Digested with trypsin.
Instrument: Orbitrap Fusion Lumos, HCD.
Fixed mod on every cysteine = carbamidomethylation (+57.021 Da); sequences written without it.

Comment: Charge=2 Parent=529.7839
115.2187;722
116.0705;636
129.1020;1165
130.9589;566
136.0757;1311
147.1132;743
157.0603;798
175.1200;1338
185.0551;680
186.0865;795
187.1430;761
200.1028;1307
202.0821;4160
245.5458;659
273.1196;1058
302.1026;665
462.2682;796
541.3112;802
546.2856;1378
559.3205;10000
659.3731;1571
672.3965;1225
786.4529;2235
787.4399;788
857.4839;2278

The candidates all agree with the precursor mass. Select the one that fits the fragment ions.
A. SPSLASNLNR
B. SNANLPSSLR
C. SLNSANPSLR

B, sequence SNANLPSSLR.

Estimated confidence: almost certain, 99%
Peaks accounted for: y1 at 175.1200, b2-NH3 at 185.0551, int. NA at 186.0865, b2 at 202.0821, b3 at 273.1196, y4 at 462.2682, y5-H2O at 541.3112, y5 at 559.3205, y7 at 786.4529, y8 at 857.4839